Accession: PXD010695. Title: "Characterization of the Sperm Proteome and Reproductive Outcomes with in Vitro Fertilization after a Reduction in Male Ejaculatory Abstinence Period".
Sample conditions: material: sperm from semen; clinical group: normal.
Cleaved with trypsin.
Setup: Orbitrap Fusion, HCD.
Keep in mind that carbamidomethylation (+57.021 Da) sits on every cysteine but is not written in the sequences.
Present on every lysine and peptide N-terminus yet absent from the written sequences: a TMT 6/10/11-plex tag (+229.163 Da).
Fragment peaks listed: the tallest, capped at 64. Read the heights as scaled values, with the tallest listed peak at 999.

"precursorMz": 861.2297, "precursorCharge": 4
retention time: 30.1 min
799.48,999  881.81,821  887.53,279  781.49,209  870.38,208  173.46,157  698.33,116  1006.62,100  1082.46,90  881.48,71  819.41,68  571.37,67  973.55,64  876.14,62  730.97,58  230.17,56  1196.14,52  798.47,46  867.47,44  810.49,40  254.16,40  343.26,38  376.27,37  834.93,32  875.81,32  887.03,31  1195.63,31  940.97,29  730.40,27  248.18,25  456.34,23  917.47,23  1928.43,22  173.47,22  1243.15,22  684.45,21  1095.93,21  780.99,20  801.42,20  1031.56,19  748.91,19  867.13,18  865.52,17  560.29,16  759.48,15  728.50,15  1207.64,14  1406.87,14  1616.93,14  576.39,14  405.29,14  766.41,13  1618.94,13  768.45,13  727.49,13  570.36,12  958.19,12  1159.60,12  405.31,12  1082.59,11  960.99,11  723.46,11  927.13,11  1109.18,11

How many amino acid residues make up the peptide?
It has 25 residues.

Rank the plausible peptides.
LLDLDPRPTMDGDPDTPKPVSFTVK (prob. 99%)

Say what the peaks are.
376.27 [y1] | 576.39 [y3] | 723.46 [y4] | 810.49 [y5] | 1006.62 [y7] | 730.97 [y9 2+] | 781.49 [y10 2+] | 887.53 [y12 2+] | 973.55 [y14 2+] | 1195.63 [y18 2+] | 881.81 [y20 3+] | 343.26 [b1] | 456.34 [b2] | 571.37 [b3] | 684.45 [b4] | 799.48 [b5] | 748.91 [b11 2+] | 834.93 [b13 2+] | 940.97 [b15 2+] | 254.16 [internal PR] | 698.33 [internal PRPTMD] | 768.45 [internal PDTPK] | 230.17 [cleaved tag] | 1196.14 [y18 2+ iso1]

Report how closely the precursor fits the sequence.
The error is +1.8 ppm relative to the theoretical m/z of 861.2281.

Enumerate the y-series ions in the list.
y1, y3, y4, y5, y7, y9, y10, y12, y14, y18 and y20.

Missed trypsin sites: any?
Zero.

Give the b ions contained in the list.
b1, b2, b3, b4, b5, b11, b13 and b15.